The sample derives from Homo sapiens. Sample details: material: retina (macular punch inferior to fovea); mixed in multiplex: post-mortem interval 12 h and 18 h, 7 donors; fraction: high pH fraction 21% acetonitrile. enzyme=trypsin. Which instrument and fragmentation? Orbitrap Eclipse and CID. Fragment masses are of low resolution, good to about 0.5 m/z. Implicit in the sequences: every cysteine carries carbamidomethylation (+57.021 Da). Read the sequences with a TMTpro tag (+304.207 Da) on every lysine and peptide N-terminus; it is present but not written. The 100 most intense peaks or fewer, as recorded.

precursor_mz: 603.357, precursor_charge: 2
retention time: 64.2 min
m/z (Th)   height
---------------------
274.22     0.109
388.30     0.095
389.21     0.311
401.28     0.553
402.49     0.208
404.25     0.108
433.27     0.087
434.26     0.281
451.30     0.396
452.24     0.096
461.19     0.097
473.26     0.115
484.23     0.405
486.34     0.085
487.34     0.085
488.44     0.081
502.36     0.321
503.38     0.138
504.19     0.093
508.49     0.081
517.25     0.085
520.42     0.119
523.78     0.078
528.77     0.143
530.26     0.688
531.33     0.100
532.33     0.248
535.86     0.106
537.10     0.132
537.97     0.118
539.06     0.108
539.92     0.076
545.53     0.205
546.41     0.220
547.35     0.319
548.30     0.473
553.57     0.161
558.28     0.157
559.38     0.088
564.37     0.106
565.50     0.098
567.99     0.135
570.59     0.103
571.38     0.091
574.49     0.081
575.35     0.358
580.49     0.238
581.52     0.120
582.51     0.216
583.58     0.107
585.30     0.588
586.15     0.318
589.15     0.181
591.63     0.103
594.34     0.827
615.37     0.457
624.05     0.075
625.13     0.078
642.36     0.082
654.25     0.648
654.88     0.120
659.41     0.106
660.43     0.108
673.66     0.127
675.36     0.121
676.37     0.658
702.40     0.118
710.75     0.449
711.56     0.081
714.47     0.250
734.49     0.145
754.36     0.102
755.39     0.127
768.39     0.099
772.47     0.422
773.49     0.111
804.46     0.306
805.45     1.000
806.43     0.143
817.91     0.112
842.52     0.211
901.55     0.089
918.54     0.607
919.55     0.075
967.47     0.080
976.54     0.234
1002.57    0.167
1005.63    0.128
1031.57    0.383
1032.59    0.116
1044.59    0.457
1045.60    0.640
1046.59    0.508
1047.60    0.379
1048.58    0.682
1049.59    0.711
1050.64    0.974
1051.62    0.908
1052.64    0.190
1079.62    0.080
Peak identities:
  401.28 y3+
  434.26 b1+
  530.26 y4+
  531.33 y4+ isotope
  547.35 b2+
  594.34 precursor-H2O++
  642.36 y5-NH3+
  659.41 y5+
  676.37 b3+
  755.39 y6-NH3+
  772.47 y6+
  773.49 y6+ isotope
  805.45 b4+
  806.43 b4+ isotope
  918.54 b5+
  919.55 b5+ isotope
  1031.57 b6+
  1032.59 b6+ isotope
Likeliest peptide: ELEELLR [50%]; else EIEELLR [50%]
The sequence fits with Ile and with Leu.
Observed mass: 1204.699 Da